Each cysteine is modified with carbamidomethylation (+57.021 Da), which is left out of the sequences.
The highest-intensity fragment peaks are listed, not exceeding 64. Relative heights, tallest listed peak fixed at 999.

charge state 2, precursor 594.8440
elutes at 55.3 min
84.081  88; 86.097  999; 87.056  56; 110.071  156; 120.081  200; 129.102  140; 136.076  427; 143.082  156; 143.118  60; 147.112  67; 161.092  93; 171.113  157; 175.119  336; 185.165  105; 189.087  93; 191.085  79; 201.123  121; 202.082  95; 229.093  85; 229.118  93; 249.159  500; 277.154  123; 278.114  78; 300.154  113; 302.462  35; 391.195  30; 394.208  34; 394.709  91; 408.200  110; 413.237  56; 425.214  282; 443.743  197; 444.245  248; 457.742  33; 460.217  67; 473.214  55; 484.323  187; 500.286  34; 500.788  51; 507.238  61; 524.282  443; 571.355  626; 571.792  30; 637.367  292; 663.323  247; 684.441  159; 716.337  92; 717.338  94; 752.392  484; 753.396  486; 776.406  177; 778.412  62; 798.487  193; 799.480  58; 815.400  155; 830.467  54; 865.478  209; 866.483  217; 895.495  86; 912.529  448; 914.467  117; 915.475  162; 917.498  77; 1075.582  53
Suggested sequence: LYNNISPLVR
Assignment confidence: high, 90%
Modifications: none
Formula: C54H89N15O15
Theoretical neutral mass: 1187.6663 Da
Error: +6.0 ppm
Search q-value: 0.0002
Protein match: MICOS complex subunit MIC13 (A0A7M7TCQ8)
Taxon: Nasonia vitripennis
Precursor neutral mass: 1187.673 Da
Fragment annotation: 86.097 is immonium L/I; 571.355 is y5; 249.159 is a2; 912.529 is y8; 136.076 is immonium Y; 175.119 is y1; 798.487 is y7; 484.323 is y4; 684.441 is y6; 277.154 is b2; 895.495 is y8-NH3; 87.056 is immonium N; 1075.582 is y9; 391.195 is b3
Another precursor seems to contribute: STFHKDVVIDIVSYR, charge 3, m/z 593.65; its peaks: 189.087 is b2; 425.214 is y3; 473.214 is b4; 524.282 is y4; 637.367 is y5; 716.337 is b6; 752.392 is y6; 815.400 is b7; 865.478 is y7; 914.467 is b8

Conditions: The sample was prepared from Nasonia vitripennis. Digestion protease: trypsin. The data come from Q Exactive HF.